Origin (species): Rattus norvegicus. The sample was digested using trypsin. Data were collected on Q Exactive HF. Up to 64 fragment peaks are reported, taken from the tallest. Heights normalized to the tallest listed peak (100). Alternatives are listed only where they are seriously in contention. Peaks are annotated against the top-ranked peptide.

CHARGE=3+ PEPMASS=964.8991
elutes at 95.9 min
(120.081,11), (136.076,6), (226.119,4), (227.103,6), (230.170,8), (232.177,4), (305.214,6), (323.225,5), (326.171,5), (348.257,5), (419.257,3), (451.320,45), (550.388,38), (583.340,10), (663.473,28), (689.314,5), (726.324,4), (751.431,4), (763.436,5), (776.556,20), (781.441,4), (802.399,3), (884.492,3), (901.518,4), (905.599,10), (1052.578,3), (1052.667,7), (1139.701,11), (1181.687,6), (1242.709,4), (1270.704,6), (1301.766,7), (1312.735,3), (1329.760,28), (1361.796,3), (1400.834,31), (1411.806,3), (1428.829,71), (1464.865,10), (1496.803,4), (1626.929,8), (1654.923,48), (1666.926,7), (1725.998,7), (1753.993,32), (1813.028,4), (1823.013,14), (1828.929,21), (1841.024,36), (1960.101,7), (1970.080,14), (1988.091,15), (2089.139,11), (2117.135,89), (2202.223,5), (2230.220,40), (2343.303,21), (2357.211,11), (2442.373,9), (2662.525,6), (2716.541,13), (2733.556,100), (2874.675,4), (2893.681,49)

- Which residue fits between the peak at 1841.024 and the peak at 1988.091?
  The observed gap, 147.067, agrees with the residue mass of phenylalanine (F), 147.068.

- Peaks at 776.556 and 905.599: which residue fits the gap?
  Peak-to-peak difference 129.043; matches glutamate (E), residue mass 129.043.

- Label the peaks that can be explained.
  120.081 [imm(F)]; 227.103 [internal PE]; 305.214 [cleaved tag]; 326.171 [internal VPE]; 419.257 [b1+]; 451.320 [y1+]; 550.388 [y2+]; 583.340 [b9-NH3++]; 663.473 [y3+]; 689.314 [internal PEVSFE]; 776.556 [y4+]; 884.492 [b6-NH3+]; 901.518 [b6+]; 905.599 [y5+]; 1052.578 [b8-NH3+]; 1052.667 [y6+]; 1139.701 [y7+]; 1301.766 [a10+]; 1312.735 [b10-NH3+]; 1329.760 [b10+]; 1400.834 [a11+]; 1411.806 [b11-NH3+]; 1428.829 [b11+]; 1464.865 [y10+]; 1626.929 [a13+]; 1654.923 [b13+]; 1725.998 [a14+]; 1753.993 [b14+]; 1813.028 [a15+]; 1823.013 [b15-H2O+]; 1841.024 [b15+]; 1960.101 [a16+]; 1970.080 [b16-H2O+]; 1988.091 [b16+]; 2089.139 [a17+]; 2117.135 [b17+]; 2202.223 [a18+]; 2230.220 [b18+]; 2343.303 [b19+]; 2442.373 [b20+]

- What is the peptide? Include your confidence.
  (tmtpro)-NATGPRPALFVPEVSFELLVK(tmtpro) (99%)

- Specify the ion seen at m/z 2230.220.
  Peak m/z 2230.220 -> b18+: the first 18 residues (NATGPRPALFVPEVSFEL), charge 1+.

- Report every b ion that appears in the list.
  b1, b6, b10, b11, b13, b14, b15, b16, b17, b18, b19 and b20.